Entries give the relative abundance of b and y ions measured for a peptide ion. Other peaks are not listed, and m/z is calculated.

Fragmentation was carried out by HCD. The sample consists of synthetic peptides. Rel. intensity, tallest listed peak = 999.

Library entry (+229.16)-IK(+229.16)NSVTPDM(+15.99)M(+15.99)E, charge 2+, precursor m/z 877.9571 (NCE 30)
295.096 170 y2
343.254 150 b1
442.131 150 y3
500.831 250 b5++
551.355 490 b6++
654.211 739 y5
657.395 999 b8++
700.512 60 b2
730.913 340 b9++
755.259 170 y6
804.430 180 b10++
901.587 140 b4
1000.656 400 b5
1101.703 859 b6
1313.783 110 b8
1412.660 50 y10

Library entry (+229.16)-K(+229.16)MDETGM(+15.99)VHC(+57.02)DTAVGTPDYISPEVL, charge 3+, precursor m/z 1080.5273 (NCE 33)
132.102 60 y1
231.170 240 y2
360.213 50 y3
417.251 160 b3++
457.266 999 y4
544.298 360 y5
587.428 140 b1
634.325 80 b7++
683.859 70 b8++
718.469 30 b2
752.389 330 b9++
832.404 100 b10++
833.496 250 b3
889.917 500 b11++
940.441 250 b12++
975.960 689 b13++
1025.494 709 b14++
1032.525 60 y9
1054.005 390 b15++
1104.529 539 b16++
1120.607 40 b6
1210.568 410 b18++
1267.643 50 b7
1292.100 230 b19++
1348.642 120 b20++
1366.711 90 b8
1392.158 50 b21++
1503.770 50 b9

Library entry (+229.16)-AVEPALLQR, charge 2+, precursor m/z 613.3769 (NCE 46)
175.119 669 y1
301.207 749 b1
303.178 110 y2
400.276 500 b2
416.262 80 y3
529.318 989 b3
600.383 40 y5
626.371 250 b4
697.408 999 b5
810.492 130 b6
826.478 30 y7
925.547 40 y8